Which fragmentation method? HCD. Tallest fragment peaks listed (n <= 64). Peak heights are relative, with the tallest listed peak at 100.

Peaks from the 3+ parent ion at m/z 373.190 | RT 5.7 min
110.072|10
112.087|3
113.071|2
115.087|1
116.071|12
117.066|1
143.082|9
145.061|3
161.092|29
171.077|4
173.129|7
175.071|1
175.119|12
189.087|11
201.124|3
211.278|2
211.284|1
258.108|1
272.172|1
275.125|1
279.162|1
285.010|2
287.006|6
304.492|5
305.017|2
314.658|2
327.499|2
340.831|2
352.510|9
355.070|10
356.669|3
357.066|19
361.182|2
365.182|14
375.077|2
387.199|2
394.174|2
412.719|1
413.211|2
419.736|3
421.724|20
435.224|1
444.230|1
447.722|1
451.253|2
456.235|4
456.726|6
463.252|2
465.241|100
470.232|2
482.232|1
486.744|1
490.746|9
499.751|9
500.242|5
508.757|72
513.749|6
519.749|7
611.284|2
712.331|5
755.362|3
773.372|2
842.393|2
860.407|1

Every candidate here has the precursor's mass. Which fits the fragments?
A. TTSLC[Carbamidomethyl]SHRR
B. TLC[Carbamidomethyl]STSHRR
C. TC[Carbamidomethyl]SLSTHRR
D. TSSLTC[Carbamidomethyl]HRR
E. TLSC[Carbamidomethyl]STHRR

Chosen: D (TSSLTC[Carbamidomethyl]HRR).

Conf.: 99%
Peak assignments: 110.072 [H immonium] | 112.087 [R-NH3 immonium] | 161.092 [a2] | 171.077 [b2-H2O] | 173.129 [SL-CO internal] | 175.071 [SS internal] | 175.119 [y1] | 189.087 [b2] | 201.124 [SL internal] | 258.108 [b3-H2O] | 314.658 [y4++] | 356.669 [y5-NH3++] | 365.182 [y5++] | 394.174 [b7++] | 412.719 [y6-H2O++] | 413.211 [y6-NH3++] | 421.724 [y6++] | 451.253 [y3-NH3] | 456.235 [y7-H2O++] | 456.726 [y7-NH3++] | 465.241 [y7++] | 499.751 [y8-H2O++] | 500.242 [y8-NH3++] | 508.757 [y8++] | 611.284 [y4-NH3] | 712.331 [y5-NH3]